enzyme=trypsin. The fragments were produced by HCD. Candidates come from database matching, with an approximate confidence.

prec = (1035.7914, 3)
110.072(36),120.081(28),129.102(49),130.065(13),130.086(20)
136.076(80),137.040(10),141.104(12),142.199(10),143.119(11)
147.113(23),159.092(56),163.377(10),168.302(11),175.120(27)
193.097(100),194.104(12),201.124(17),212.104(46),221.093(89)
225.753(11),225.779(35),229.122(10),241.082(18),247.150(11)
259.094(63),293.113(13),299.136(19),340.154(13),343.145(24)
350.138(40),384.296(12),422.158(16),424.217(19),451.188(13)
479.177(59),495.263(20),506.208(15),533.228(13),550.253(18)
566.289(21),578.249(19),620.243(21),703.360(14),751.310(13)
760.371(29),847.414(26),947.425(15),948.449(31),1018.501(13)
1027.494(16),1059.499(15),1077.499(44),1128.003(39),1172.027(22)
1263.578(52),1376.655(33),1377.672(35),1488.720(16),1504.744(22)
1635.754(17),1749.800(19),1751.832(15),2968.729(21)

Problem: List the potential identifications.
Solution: GYEEVWSPNMYNMQLWETSGHAANYK (confidence 99%)

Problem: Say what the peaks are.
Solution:
  193.097 a2
  221.093 b2
  136.076 imm Y
  259.094 EE internal
  479.177 b4
  159.092 imm W
  1263.578 y11
  129.102 y1-H2O
  212.104 PN internal
  1077.499 y10
  350.138 b3
  1128.003 y19(2+)
  110.072 imm H
  1376.655 y12
  948.449 y9
  760.371 y7
  847.414 y8
  343.145 PNM internal
  147.113 y1
  1504.744 y13
  566.289 y5
  130.086 y1-NH3
  495.263 y4
  299.136 SPN internal
  424.217 y3
  578.249 b5
  1749.800 y15
  241.082 EE-H2O internal
  550.253 a5
  1635.754 y14
  422.158 YEE internal
  506.208 PNMY internal
  1059.499 y10-H2O
  703.360 y6
  293.113 YE internal

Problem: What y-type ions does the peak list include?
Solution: y1, y3, y4, y5, y6, y7, y8, y9, y10, y11, y12, y13, y14, y15 and y19.

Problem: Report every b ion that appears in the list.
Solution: b2, b3, b4 and b5.

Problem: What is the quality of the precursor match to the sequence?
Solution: That is an error of +2.9 ppm, since the calculated m/z is 1035.7884.